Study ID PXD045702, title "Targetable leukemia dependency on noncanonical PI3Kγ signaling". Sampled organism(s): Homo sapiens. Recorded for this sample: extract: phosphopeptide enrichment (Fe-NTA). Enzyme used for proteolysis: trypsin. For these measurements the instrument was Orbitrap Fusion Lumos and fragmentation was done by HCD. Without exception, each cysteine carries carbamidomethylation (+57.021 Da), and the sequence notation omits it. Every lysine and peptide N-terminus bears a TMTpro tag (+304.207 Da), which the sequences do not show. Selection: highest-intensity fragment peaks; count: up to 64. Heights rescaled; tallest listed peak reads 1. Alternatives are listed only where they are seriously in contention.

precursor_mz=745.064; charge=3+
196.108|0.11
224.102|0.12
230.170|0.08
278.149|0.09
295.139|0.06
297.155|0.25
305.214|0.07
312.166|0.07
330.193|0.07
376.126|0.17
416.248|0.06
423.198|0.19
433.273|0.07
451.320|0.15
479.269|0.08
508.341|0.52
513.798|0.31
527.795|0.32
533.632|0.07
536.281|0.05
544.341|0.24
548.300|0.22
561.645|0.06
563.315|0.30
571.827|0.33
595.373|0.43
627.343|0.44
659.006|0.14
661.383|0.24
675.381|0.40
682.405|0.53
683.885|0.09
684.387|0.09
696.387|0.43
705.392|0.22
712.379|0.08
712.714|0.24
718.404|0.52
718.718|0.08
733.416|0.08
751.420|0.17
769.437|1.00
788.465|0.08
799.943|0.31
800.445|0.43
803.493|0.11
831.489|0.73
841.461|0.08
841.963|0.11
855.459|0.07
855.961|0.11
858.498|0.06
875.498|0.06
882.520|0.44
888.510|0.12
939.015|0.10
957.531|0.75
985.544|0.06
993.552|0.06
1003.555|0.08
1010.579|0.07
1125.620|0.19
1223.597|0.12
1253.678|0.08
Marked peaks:
451.320,y1
508.341,y2
595.373,y3
682.405,y4
769.437,y5
882.520,y6
1010.579,y7
433.273,b1
548.300,b2
661.383,b3
718.404,b4
831.489,b5
888.510,b6
1223.597,b9
751.420,y5-H2O
993.552,y7-NH3
957.531,b7-H3PO4
1125.620,b9-H3PO4
1253.678,b10-H3PO4
803.493,a5
297.155,PAQ internal
305.214,intact tag
Proposed sequence: QDLGLGS[Phospho]PAQLSSSGK (confidence 0.99)
Modified residues: phosphorylation on S7; Molecular formula: C80[13C]14H160N21[15N]4O34P; Theoretical neutral mass: 2232.1648 Da; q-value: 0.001; Precursor neutral mass: 2232.170 Da; Order not fixed by the main ion series: S7-A9